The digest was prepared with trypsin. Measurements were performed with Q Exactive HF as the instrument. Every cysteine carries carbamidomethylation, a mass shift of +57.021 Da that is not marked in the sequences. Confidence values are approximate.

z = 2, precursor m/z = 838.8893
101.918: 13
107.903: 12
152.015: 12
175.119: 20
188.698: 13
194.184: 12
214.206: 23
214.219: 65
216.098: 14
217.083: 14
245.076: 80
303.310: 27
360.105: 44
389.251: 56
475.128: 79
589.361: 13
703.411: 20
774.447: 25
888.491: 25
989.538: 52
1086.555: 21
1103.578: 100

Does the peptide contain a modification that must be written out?
No reportable modification.

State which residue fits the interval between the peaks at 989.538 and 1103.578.
The interval measures 114.040 and matches asparagine (N), residue mass 114.043.

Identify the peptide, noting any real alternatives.
DEDDVNTNANTVTIR, probability 0.99

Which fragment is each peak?
y1 = 175.12 | y3 = 389.25 | y5 = 589.36 | y6 = 703.41 | y7 = 774.45 | y8 = 888.49 | y9 = 989.54 | y10 = 1103.58 | b2 = 245.08 | b3 = 360.11 | b4 = 475.13 | y10-NH3 = 1086.56 | a2 = 217.08 | NT internal = 216.10